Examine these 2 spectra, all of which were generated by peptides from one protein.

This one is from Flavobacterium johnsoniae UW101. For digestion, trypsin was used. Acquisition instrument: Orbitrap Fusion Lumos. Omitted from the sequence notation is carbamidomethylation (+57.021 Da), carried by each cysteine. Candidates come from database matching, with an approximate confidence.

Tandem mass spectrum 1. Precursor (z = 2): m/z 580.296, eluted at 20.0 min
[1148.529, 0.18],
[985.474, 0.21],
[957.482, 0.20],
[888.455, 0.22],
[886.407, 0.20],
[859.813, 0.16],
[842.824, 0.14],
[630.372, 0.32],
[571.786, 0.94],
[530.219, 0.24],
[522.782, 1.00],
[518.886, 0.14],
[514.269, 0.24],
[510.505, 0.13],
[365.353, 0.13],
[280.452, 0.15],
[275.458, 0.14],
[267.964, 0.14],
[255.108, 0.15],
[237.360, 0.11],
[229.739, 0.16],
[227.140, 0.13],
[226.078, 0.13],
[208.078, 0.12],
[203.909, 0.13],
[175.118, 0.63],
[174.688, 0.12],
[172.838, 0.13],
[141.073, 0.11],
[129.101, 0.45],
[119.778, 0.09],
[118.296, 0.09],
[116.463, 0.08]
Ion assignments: 175.118 y1 | 630.372 y5 | 888.455 y7 | 522.782 y8^2 | 530.219 b4 | 886.407 b7 | 985.474 b8 | 514.269 y8-NH3^2 | 255.108 b2-NH3 | 957.482 a8 | 571.786 p-NH3^2
Match: DREEPMKVR (very high)

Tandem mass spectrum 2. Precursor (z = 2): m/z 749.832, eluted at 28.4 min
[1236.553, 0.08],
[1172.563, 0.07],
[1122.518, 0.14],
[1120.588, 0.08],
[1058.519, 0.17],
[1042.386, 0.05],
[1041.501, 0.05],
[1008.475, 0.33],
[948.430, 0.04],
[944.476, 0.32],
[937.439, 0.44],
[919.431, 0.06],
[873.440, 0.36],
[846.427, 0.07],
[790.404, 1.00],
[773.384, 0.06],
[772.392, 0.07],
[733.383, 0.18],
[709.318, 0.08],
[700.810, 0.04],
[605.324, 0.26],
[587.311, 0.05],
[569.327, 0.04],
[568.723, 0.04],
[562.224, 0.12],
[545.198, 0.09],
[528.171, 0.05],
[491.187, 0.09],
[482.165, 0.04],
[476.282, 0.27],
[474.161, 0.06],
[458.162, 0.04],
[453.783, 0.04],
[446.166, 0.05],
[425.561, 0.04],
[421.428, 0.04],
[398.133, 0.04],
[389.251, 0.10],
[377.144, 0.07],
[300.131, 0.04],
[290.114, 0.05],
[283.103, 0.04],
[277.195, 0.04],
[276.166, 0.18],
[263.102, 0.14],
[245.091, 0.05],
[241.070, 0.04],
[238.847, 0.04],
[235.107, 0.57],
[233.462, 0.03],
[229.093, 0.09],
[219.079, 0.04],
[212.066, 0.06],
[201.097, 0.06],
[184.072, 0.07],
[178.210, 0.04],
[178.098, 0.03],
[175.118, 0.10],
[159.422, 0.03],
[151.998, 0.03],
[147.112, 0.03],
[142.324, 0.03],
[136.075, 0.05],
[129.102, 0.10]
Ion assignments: 175.118 y1 | 276.166 y2 | 389.251 y3 | 476.282 y4 | 605.324 y5 | 733.383 y6 | 790.404 y7 | 937.439 y8 | 1008.475 y9 | 1122.518 y10 | 1236.553 y11 | 263.102 b2 | 377.144 b3 | 491.187 b4 | 562.224 b5 | 587.311 y5-H2O | 772.392 y7-H2O | 773.384 y7-NH3 | 873.440 y8-CH4SO | 919.431 y8-H2O | 944.476 y9-CH4SO | 1058.519 y10-CH4SO | 1172.563 y11-CH4SO | 245.091 b2-H2O | 474.161 b4-NH3 | 545.198 b5-NH3 | 235.107 a2 | 201.097 internal NN-CO | 219.079 internal AM(ox) | 229.093 internal NN | 300.131 internal NNA
Match: DFNNAM(ox)GQESLTR (very high)

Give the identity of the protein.
PSP1 domain protein (Fjoh_0891, A5FLK0).

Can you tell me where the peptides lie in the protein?
DREEPMKVR (134-142), DFNNAMGQESLTR (348-360).

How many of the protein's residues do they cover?
In residues: 22 of 456, or 5%.